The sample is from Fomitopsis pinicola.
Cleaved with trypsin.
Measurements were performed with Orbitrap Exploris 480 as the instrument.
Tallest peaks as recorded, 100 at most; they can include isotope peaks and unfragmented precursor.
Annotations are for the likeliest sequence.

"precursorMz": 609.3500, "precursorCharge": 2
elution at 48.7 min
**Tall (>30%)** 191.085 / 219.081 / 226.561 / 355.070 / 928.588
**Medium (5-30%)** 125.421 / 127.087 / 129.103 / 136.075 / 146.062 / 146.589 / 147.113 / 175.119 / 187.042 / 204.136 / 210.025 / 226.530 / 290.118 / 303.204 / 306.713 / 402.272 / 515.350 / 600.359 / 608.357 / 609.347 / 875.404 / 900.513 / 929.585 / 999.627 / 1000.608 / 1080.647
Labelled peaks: y1 = 147.113, y3 = 303.204, y4 = 402.272, y9 = 928.588, y10 = 999.627, b2 = 219.081, b3 = 290.118, y1-H2O = 129.103, a2 = 191.085, y9 13C = 929.585
Proposed sequence: M(ox)AASNVLIVGVK (confidence 0.99)
Modifications: oxidation on M1
Monoisotopic mass: 1216.6849 Da
Mass error: +0.4 ppm
Share of listed intensity explained: 36%
Bonds covered: 5 of 11
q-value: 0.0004
Measured neutral mass: 1216.685 Da
Residues whose order the peaks leave open: M1-A2, S4-I8, G10-V11